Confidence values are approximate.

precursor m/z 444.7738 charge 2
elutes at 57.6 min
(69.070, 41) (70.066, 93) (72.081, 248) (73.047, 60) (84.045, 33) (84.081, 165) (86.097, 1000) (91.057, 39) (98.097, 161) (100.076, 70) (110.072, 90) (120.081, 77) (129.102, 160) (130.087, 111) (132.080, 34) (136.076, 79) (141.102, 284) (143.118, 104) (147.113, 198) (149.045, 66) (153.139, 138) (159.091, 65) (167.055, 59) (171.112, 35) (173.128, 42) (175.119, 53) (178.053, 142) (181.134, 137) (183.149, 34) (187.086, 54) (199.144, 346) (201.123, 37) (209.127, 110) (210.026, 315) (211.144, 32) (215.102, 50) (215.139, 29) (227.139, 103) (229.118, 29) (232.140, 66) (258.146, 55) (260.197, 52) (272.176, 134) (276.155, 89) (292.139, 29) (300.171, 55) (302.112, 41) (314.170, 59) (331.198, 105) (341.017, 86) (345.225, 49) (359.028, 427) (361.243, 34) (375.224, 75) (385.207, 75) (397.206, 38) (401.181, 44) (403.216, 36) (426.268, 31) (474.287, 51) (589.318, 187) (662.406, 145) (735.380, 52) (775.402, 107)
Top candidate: [+26.0157]-VTSTLTIK
Certainty: probable, 85%
Modified residues: an acetaldehyde adduct on the N-terminus | Calculated monoisotopic mass: 887.5328 Da | Intensity explained: 42% | Bonds covered: 5 of 7 | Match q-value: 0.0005
Fragment ions: 72.081 [Imm-V] | 84.081 [Imm-K-NH3] | 86.097 [Imm-L/I] | 98.097 [a1] | 129.102 [y1-H2O] | 130.087 [y1-NH3] | 147.113 [y1] | 199.144 [a2] | 209.127 [b2-H2O] | 227.139 [b2] | 260.197 [y2] | 314.170 [b3] | 361.243 [y3] | 397.206 [b4-H2O] | 403.216 [internal-TSTL] | 662.406 [y6]

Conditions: Organism: Homo sapiens. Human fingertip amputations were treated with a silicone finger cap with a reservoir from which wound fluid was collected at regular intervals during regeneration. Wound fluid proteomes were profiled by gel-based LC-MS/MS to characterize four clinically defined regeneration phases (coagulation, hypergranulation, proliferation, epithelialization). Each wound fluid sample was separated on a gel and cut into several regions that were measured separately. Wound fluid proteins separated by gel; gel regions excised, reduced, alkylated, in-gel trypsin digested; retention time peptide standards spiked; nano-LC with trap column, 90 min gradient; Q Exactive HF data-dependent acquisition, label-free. The sample: material: wound fluid; clinical group: fingertip amputation wound; treatment: silicone finger cap. For digestion, trypsin was used. Instrument for these spectra: Q Exactive HF.